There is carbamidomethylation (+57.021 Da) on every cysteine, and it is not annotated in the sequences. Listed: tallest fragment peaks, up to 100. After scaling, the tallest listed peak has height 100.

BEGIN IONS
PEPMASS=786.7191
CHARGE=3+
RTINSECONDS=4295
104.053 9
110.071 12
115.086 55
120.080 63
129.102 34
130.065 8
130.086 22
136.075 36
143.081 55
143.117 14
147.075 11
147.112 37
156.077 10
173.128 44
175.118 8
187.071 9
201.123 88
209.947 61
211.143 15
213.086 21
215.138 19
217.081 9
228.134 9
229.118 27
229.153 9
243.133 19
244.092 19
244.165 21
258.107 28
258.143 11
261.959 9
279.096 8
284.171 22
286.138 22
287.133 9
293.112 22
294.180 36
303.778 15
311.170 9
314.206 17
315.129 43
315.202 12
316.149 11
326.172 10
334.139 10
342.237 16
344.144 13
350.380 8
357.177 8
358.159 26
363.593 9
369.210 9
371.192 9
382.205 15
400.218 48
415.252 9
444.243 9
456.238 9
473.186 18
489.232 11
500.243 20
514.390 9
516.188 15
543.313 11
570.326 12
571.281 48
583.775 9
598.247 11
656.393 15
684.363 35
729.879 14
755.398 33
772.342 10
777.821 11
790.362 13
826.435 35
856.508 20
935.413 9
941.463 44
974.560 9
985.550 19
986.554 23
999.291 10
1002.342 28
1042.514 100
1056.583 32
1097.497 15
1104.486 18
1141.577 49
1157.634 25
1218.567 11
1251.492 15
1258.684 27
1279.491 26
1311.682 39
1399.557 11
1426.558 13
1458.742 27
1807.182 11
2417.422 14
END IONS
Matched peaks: {"y1": 147.112, "y2": 284.171, "y4": 500.243, "y5": 571.281, "y6": 684.363, "y7": 755.398, "y8": 826.435, "y9": 941.463, "y10": 1042.514, "y11": 1141.577, "y13": 1311.682, "y14": 1458.742, "y14^2": 729.879, "b2": 143.081, "b3": 258.107, "b4": 315.129, "b11": 1104.486, "y1-H2O": 129.102, "y1-NH3": 130.086, "a2": 115.086, "a4": 287.133, "int. ADG": 244.092, "int. DGI": 286.138, "int. LVT": 314.206, "int. VTD": 316.149, "int. EFG": 334.139, "int. IDD": 344.144, "int. ADGI": 357.177, "int. DIE": 358.159, "int. DAAI": 371.192, "int. DDIE": 473.186, "imm(H)": 110.071, "imm(F)": 120.080}
Leading candidate: AADGIDDIEFGLVTDAAIASEHK (0.99)
Modified residues: none | Molecular formula: C102H160N26O38 | Error: -1.4 ppm | Bonds covered: 16 of 22 | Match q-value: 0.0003 | Cleavage: one end was not made by the enzyme

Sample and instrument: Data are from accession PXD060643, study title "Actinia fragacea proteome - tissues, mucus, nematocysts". In terms of species, the sample is from Actinia fragacea. Experimental condition: extract: SDT buffer protein extract, trypsin digest. Cleavage enzyme: trypsin. Fragmentation by HCD; spectra measured on Q Exactive HF.